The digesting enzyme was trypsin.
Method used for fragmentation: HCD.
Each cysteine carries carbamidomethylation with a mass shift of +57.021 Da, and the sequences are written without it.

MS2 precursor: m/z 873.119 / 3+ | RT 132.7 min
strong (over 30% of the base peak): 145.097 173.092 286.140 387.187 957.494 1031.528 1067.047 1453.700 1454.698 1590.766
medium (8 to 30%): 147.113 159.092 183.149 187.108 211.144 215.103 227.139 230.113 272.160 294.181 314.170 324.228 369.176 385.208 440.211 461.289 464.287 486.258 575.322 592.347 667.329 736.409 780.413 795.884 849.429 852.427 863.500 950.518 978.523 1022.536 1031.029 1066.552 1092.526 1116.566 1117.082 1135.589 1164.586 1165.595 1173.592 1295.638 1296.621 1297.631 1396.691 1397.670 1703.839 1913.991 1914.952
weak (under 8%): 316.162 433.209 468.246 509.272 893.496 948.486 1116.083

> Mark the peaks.
  147.11 y1 +K
  294.18 y2 +F
  464.29 y4 +GL
  592.35 y5 +Q
  863.50 y8 +GTI
  978.52 y9 +D
  1164.59 y11 +GE
  1295.64 y12 +M
  1396.69 y13 +T
  1453.70 y14 +G
  1590.77 y15 +H
  795.88 y15²⁺
  1703.84 y16 +L
  852.43 y16²⁺
  1913.99 y18 +PI
  957.49 y18²⁺
  1031.03 y19²⁺ +F
  1066.55 y20²⁺ +A
  1116.08 y21²⁺ +V
  1173.59 y22²⁺ +D
  173.09 b2 +TA
  272.16 b3 +V
  387.19 b4 +D
  486.26 b5 +V
  575.32 y5-NH3
  948.49 y18-H2O²⁺
  369.18 b4-H2O
  468.25 b5-H2O
  145.10 a2
  183.15 int. PI-CO
  187.11 int. VD-CO
  211.14 int. PI
  215.10 int. VD
  286.14 int. AVD
  314.17 int. VDV
  324.23 int. PIL
  385.21 int. AVDV
  433.21 int. DVAF
  461.29 int. PILH
  1031.53 y19²⁺ 13C
  1067.05 y20²⁺ 13C
  1165.60 y11 13C
  1454.70 y14 13C

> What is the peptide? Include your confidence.
TAVDVAFPILHGTMGEDGTIQGLFK (confidence 99%)

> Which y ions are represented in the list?
y1, y2, y4, y5, y8, y9, y11, y12, y13, y14, y15, y16, y18, y19, y20, y21 and y22.

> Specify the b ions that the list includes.
b2, b3, b4 and b5.

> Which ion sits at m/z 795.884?
The ion observed at m/z 795.884 is y15²⁺. It represents the last 15 residues (HGTMGEDGTIQGLFK), charge 2+.

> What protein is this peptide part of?
D-alanine--D-alanine ligase (ddl, Q6MQ94, Bdellovibrio bacteriovorus), residues 97 to 121.